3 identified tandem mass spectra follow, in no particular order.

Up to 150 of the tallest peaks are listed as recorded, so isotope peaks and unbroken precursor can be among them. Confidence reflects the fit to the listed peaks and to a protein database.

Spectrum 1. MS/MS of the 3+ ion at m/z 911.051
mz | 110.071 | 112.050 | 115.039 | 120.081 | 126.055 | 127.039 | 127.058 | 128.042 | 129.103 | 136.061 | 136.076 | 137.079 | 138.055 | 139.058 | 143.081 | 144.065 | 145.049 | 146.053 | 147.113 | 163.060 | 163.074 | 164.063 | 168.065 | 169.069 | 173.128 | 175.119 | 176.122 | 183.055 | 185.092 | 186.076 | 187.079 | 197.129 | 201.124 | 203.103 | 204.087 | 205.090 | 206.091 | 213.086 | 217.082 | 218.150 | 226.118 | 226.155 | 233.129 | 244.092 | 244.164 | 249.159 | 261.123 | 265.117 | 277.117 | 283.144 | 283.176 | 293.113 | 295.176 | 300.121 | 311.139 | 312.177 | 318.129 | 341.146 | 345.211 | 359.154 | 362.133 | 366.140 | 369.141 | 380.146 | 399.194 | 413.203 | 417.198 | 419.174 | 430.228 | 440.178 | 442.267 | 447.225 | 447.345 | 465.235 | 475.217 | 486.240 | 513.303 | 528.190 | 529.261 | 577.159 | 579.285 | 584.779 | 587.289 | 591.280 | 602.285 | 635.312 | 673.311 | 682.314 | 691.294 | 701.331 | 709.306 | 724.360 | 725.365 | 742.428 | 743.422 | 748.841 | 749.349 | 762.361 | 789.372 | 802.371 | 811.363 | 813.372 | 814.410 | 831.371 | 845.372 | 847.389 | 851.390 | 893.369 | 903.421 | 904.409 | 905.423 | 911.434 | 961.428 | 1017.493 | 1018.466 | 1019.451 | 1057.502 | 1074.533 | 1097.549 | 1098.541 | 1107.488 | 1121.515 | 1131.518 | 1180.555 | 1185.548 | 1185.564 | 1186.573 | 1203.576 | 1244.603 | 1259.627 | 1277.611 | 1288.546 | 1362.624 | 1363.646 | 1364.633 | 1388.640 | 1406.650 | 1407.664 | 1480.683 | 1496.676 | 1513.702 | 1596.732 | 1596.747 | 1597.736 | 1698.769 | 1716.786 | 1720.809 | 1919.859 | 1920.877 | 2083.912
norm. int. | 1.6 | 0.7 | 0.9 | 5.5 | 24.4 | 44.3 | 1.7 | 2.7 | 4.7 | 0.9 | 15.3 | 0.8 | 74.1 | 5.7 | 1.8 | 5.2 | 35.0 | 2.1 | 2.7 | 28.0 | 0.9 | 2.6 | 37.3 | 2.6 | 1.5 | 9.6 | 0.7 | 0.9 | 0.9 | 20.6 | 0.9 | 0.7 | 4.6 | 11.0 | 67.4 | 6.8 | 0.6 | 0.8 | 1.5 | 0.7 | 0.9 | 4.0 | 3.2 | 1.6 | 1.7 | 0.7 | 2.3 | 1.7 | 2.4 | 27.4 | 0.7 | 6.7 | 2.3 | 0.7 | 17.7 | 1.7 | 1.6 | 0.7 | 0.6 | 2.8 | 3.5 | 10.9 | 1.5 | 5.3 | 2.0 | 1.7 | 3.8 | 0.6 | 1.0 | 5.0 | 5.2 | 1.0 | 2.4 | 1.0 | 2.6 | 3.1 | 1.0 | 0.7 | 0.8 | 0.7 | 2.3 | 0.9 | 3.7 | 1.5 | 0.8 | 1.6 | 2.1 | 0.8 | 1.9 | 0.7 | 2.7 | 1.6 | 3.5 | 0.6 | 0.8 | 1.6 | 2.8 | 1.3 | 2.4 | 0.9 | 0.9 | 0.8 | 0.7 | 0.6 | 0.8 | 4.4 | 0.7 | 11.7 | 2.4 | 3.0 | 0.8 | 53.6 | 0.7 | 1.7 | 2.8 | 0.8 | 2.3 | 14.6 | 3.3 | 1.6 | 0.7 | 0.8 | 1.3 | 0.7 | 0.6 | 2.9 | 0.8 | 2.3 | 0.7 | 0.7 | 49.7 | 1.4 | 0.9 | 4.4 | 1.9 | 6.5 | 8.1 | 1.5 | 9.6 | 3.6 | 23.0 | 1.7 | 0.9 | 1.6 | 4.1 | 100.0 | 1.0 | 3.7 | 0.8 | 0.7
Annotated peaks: y1 175.119 | y2 312.177 | y4 486.240 | y5 587.289 | y9 1074.533 | y10 1203.576 | b2 311.139 | b3 440.178 | y9-NH3 1057.502 | y10-H2O 1185.564 | a2 283.144 | ox HexNAc fragment 138.055 | ox HexNAc fragment 144.065 | ox HexNAc-2H2O 168.065 | ox HexNAc-H2O 186.076 | ox HexNAc 204.087 | ox HexHexNAc 366.140 | Y0 1513.702 | Y1 1716.786 | Y2 1919.859 | int PY-CO 233.129 | int PY 261.123 | int FE 277.117 | imm(H) 110.071 | imm(F) 120.081 | imm(Y) 136.076 | imm(Y) 13C 137.079 | ox HexNAc fragment 13C 139.058 | ox HexNAc-2H2O 13C 169.069 | y1 13C 176.122 | ox HexNAc-H2O 13C 187.079 | ox HexNAc 13C 205.090 | ox HexNAc 13C2 206.091 | y10-H2O 13C 1186.573 | Y2 13C 1920.877
Possible peptides:
1. YFEPYLN[+1216.4229]TSSHR as its M+1 isotope (strong)
Calculated mass: 2729.1226 Da; Measured neutral mass: 2730.131 Da (M+1 peak)

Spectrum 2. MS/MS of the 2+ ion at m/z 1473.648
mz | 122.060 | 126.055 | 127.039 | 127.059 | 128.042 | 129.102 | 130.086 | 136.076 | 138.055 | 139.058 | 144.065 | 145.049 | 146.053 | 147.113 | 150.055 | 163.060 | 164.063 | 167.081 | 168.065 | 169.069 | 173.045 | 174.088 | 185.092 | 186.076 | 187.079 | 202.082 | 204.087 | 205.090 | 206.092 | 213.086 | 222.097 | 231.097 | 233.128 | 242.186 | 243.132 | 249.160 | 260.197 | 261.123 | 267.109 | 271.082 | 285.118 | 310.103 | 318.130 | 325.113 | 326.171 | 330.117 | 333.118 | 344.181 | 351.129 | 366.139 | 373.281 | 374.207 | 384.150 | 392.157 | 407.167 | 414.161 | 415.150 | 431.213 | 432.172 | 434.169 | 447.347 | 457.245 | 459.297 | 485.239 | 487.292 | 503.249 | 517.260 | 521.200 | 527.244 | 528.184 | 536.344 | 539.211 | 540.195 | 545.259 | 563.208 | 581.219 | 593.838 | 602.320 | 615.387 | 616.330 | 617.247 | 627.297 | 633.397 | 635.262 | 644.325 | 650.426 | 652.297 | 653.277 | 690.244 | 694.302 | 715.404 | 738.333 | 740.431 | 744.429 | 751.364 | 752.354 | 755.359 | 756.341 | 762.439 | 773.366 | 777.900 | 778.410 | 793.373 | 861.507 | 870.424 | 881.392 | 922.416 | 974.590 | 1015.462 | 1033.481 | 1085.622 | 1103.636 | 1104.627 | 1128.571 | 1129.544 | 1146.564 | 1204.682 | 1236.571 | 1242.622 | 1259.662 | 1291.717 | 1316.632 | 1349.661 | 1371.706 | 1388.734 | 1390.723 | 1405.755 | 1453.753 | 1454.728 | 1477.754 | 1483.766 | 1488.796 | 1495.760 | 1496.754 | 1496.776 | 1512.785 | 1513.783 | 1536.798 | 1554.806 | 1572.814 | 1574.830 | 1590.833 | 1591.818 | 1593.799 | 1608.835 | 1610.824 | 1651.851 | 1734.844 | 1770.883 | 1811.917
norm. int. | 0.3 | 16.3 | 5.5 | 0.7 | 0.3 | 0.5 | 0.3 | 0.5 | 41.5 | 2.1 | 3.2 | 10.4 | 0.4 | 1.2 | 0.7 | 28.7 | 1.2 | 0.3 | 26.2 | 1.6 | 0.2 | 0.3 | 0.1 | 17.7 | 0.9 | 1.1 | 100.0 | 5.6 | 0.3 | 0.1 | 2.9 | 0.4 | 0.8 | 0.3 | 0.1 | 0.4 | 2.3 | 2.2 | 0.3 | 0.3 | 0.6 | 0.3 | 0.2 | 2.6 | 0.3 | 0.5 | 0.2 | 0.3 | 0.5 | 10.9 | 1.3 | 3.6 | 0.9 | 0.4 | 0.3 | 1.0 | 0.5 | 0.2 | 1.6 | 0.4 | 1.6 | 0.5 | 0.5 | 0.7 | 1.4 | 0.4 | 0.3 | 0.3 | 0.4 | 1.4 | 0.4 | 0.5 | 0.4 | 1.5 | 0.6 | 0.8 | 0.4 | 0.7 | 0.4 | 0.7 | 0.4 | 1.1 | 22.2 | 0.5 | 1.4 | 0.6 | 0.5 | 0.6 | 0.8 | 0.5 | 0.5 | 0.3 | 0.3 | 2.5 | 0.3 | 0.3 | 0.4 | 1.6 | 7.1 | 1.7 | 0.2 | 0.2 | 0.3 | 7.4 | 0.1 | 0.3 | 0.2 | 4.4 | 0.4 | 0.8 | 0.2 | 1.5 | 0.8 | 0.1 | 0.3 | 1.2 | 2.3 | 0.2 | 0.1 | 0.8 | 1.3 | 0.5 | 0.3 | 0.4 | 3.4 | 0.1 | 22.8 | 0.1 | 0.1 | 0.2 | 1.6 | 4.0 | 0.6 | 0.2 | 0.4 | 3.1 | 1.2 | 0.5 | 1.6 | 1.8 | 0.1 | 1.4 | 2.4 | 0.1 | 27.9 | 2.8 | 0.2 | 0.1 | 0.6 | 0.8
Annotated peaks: y1 147.113 | y2 260.197 | y3 373.281 | y5 633.397 | y6 762.439 | y7 861.507 | y8 974.590 | y9 1103.636 | y10 1204.682 | y11 1291.717 | b2 202.082 | b4 432.172 | b5 545.259 | b6 644.325 | b7 773.366 | b10 1146.564 | y1-H2O 129.102 | y2-H2O 242.186 | y6-H2O 744.429 | b4-H2O 414.161 | b6-NH3 627.297 | b7-NH3 756.341 | a5 517.260 | a6 616.330 | ox HexNAc fragment 138.055 | ox HexNAc fragment 144.065 | ox HexNAc-2H2O 168.065 | ox HexNAc-H2O 186.076 | ox HexNAc 204.087 | ox HexHexNAc 366.139 | Y0 1405.755 | Y1 1608.835 | int TE-H2O 213.086 | int TE 231.097 | int PY-CO 233.128 | int EI 243.132 | int PY 261.123 | int STE 318.130 | int VEP 326.171 | int TEI 344.181 | int PYI 374.207 | int STEI 431.213 | int PYIL 487.292 | int EPYI 503.249 | ox HexNAc fragment 13C 139.058 | ox HexNAc-2H2O 13C 169.069 | ox HexNAc-H2O 13C 187.079 | ox HexNAc 13C 205.090 | ox HexNAc 13C2 206.092
Possible peptides:
1. N[+1540.5285]STEIVEPYILK (strong)
Calculated mass: 2945.2786 Da; Measured neutral mass: 2945.281 Da

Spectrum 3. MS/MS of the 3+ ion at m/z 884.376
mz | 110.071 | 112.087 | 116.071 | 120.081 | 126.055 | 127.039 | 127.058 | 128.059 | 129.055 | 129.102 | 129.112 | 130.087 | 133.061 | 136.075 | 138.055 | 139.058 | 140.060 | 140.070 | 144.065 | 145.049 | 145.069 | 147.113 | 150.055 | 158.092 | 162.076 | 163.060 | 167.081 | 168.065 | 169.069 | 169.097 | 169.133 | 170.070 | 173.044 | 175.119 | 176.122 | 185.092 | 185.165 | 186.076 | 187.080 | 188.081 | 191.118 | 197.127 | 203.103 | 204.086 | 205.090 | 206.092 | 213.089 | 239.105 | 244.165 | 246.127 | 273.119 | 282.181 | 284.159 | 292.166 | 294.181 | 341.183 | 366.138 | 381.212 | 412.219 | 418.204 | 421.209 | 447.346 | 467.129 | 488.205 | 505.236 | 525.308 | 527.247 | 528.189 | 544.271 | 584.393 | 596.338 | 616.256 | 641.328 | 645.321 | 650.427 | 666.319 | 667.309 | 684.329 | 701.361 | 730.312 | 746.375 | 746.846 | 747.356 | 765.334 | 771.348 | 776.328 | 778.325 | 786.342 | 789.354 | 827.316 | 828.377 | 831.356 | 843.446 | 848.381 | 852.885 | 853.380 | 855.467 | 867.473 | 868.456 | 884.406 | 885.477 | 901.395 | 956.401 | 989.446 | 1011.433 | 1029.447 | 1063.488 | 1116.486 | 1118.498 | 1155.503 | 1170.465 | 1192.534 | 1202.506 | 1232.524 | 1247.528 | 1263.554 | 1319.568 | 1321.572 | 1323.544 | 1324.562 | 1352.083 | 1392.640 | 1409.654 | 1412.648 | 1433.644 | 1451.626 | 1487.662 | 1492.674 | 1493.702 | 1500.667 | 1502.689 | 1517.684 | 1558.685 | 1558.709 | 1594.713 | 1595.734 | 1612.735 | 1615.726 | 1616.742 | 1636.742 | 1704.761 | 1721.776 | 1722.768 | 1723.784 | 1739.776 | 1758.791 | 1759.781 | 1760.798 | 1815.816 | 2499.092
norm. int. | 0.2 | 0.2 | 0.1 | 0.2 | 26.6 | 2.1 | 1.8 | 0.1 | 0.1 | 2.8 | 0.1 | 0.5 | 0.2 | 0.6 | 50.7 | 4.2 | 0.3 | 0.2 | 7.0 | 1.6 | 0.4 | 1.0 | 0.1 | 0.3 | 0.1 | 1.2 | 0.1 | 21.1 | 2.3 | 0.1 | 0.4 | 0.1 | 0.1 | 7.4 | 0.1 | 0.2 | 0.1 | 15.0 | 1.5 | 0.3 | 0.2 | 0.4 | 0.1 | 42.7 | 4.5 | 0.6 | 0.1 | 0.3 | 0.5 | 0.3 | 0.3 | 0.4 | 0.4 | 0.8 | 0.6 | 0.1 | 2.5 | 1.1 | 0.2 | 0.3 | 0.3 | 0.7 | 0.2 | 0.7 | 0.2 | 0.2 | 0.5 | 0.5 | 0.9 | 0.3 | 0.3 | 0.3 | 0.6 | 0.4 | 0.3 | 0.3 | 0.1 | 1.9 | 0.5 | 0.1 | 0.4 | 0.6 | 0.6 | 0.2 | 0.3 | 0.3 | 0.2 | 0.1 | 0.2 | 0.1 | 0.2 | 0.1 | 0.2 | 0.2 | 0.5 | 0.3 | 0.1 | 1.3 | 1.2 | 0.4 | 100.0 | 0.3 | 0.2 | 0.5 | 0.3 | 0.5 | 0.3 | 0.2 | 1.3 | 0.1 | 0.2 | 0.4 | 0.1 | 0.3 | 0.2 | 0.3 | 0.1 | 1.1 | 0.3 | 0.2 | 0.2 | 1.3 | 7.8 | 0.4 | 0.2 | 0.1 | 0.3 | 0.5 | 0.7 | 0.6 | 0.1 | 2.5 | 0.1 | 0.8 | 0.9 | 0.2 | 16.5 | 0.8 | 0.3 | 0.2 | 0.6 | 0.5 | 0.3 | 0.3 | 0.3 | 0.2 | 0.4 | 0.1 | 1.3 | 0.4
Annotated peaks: y1 147.113 | y2 294.181 | y3 381.212 | y4 544.271 | y9 1118.498 | b2 292.166 | b8 1029.447 | y1-H2O 129.102 | y4-NH3 527.247 | ox HexNAc fragment 138.055 | ox HexNAc fragment 144.065 | ox HexNAc-2H2O 168.065 | ox HexNAc-H2O 186.076 | ox HexNAc 204.086 | ox HexHexNAc 366.138 | ox Hex2HexNAc 528.189 | Y0 1409.654 | Y1 1612.735 | Y2 1815.816 | int TT-H2O 185.092 | int TT 203.103 | imm(Y) 136.075 | ox HexNAc fragment 13C 139.058 | ox HexNAc fragment 13C2 140.060 | ox HexNAc fragment 13C 145.069 | ox HexNAc-2H2O 13C 169.069 | ox HexNAc-H2O 13C 187.080 | ox HexNAc-H2O 13C2 188.081 | ox HexNAc 13C 205.090 | ox HexNAc 13C2 206.092
Possible peptides:
1. YKEENTTYSFK plus an N-glycan near 1241 Da; its composition is open (strong)
Measured neutral mass: 2650.106 Da

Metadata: Species listed for the study: Spodoptera frugiperda and Trichoplusia ni. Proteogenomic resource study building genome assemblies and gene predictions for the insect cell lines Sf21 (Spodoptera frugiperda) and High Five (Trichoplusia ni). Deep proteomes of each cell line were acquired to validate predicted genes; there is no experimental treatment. Peptides were generated by digestion with trypsin. Where isotope peaks gave a fragment's charge, it was converted to its singly charged m/z.